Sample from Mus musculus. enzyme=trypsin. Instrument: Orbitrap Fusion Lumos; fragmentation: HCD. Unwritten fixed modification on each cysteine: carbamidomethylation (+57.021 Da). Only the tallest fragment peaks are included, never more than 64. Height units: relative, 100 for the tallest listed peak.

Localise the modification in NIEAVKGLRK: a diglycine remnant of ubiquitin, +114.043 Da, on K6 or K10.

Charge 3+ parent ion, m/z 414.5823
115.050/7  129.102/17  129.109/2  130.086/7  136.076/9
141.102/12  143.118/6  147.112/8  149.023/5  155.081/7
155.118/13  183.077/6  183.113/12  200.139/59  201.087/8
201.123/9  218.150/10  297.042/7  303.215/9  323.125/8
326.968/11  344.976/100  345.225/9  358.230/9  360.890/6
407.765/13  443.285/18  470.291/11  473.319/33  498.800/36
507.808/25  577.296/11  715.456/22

Looking at y(1) at 147.112, y(2) at 303.215 and y(4) at 473.319, the match is with K6, not with K10. Answer: K6 (NIEAVK[GG]GLRK).

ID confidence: very strong
Annotation:
- 200.14: a(2)
- 498.80: y(8)-H2O++
- 473.32: y(4)
- 507.81: y(8)++
- 715.46: y(5)
- 443.29: y(7)++
- 129.10: y(1)-H2O
- 407.77: y(6)++
- 358.23: y(5)++
- 303.22: y(2)
- 147.11: y(1)
- 201.09: EA internal
- 130.09: y(1)-NH3
- 183.08: EA-H2O internal